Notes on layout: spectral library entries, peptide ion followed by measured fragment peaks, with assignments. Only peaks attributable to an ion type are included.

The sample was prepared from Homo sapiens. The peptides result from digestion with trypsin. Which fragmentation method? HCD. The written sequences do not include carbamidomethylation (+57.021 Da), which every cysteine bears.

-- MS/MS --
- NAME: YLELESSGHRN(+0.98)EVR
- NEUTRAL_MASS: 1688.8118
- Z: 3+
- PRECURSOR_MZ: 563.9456
MZ        Intensity ion
707.341   999       y12++
249.160   389       a2
642.819   340       y11++
136.076   197       imm. Y
277.155   185       b2
586.277   176       y10++
763.883   161       y13++
521.756   91        y9++
698.335   86        y12-H2O++
406.198   75        b3
274.188   47        y2
509.591   28        y13+++
175.120   18        y1
403.229   17        y3
478.241   14        y8++
243.135   13        int LE
471.896   11        y12+++
215.140   10        int LE-CO
Certainty: confident

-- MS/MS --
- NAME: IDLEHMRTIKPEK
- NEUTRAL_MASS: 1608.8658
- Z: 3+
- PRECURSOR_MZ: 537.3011
MZ        Intensity ion
748.904   999       y12++
691.391   617       y11++
531.297   379       precursor-H2O+++
229.120   290       b2
461.263   204       y11+++
634.848   181       y10++
570.326   180       y9++
201.125   171       a2
373.211   144       y3
740.398   124       y12-NH3++
739.898   119       y12-H2O++
129.103   96        y1-H2O
732.394   92        b12++
499.940   86        y12+++ 13C
499.605   78        y12+++
682.386   73        y11-H2O++
501.795   70        y8++
147.114   67        y1
625.845   46        y10-H2O++
436.273   42        y7++
561.320   35        y9-H2O++
501.307   30        y4
342.205   28        b3
355.200   28        y3-H2O
130.087   23        y1-NH3
215.141   22        int TI
243.136   21        int LE
227.104   21        int PE
608.310   13        b5
Certainty: confident

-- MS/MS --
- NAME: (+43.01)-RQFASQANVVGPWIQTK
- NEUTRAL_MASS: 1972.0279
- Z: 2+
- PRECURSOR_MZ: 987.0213
MZ        Intensity ion
1144.586  999       b10
1201.608  885       b11
1116.587  564       a10
1045.517  516       b9
829.456   469       y7
1484.739  462       b13
129.102   434       y1-H2O
341.161   423       int GPW
248.160   418       y2
523.261   387       b9++
1569.824  382       a14
978.508   379       precursor-NH3++
359.192   377       y3-NH3
376.218   373       y3
1456.740  352       a13
1017.523  347       a9
946.448   335       b8
358.208   328       y3-H2O
256.144   314       int PW-CO
284.139   281       int PW
772.435   276       y6
1184.577  242       b11-NH3
489.304   231       y4
147.113   224       y1
1597.817  223       b14
1127.555  219       b10-NH3
928.522   195       y8
242.150   192       int IQ
159.091   181       imm. W
155.081   162       int GP
130.086   149       y1-NH3
832.403   145       b7
473.728   141       b8++
Certainty: confident